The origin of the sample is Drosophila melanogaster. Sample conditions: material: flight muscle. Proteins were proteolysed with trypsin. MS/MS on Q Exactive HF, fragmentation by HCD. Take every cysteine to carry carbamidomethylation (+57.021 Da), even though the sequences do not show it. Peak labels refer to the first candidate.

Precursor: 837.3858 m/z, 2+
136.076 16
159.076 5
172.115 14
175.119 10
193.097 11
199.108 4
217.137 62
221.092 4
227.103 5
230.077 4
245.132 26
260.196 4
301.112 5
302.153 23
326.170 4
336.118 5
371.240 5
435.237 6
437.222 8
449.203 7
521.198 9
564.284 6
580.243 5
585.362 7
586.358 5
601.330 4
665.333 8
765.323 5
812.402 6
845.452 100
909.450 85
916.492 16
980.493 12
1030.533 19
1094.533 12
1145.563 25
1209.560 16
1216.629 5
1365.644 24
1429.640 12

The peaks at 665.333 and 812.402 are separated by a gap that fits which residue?
The observed gap, 147.069, agrees with the residue mass of phenylalanine (F), 147.068.

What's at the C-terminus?
Arginine, i.e. R.

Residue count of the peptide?
A total of 14 residues.

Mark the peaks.
175.119 is y1 +R, 435.237 is y3 +LM[+15.9949], 564.284 is y4 +E, 665.333 is y5 +T, 812.402 is y6 +F, 909.450 is y7 +P, 980.493 is y8 +A, 1094.533 is y9 +N, 1209.560 is y10 +D, 1429.640 is y12 +GY, 245.132 is b2 +ML, 302.153 is b3 +G, 580.243 is b5 +YD, 765.323 is b7 +NA, 371.240 is y3-CH4SO, 601.330 is y5-CH4SO, 845.452 is y7-CH4SO, 916.492 is y8-CH4SO, 1030.533 is y9-CH4SO, 1145.563 is y10-CH4SO, 1365.644 is y12-CH4SO, 217.137 is a2, 193.097 is int GY-CO, 221.092 is int GY, 230.077 is int DN, 301.112 is int DNA, 336.118 is int GYD, 449.203 is int LGYD, 136.076 is Y immonium

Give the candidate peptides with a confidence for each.
MLGYDNAPFTELM[+15.9949]R (confidence 99%)

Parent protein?
Probable citrate synthase, mitochondrial (Cs1, Q9W401), residues 244 to 257; it is shared, with other genes numbering 1.